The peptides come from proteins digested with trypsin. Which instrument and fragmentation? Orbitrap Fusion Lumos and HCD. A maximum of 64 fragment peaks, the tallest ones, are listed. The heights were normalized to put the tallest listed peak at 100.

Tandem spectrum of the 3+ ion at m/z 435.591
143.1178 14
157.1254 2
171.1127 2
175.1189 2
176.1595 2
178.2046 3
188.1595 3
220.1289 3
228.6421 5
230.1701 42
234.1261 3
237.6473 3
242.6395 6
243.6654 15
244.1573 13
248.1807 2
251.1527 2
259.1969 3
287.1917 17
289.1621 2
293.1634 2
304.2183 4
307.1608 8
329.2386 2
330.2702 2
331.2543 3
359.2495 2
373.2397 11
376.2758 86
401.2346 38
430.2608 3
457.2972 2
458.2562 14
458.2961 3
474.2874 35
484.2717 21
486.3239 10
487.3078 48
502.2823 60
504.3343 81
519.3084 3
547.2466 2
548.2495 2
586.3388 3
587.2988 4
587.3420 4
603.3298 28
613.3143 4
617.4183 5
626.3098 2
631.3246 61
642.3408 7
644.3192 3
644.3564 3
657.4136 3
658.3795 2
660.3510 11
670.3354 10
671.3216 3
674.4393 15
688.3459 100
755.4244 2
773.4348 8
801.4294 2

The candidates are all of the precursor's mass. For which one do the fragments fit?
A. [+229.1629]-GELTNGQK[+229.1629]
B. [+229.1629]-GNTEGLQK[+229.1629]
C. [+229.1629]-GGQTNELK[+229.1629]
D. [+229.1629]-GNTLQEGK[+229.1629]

B = [+229.1629]-GNTEGLQK[+229.1629]. The number of matched b and y ions is 4 for A, 10 for B, 2 for C and 4 for D.

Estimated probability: 0.99
Fragment matches:
143.12 → int(GL-28)
171.11 → int(GL)
230.17 → intact tag
244.16 → y2-17(2+)
259.20 → a1
287.19 → b1
359.25 → y1-17
373.24 → a2
376.28 → y1
401.23 → b2
474.29 → a3
484.27 → b3-18
486.32 → y2-18
487.31 → y2-17
502.28 → b3
504.33 → y2
603.33 → a4
613.31 → b4-18
617.42 → y3
631.32 → b4
657.41 → y4-17
660.35 → a5
670.34 → b5-18
671.32 → b5-17
674.44 → y4
688.35 → b5
773.43 → a6
801.43 → b6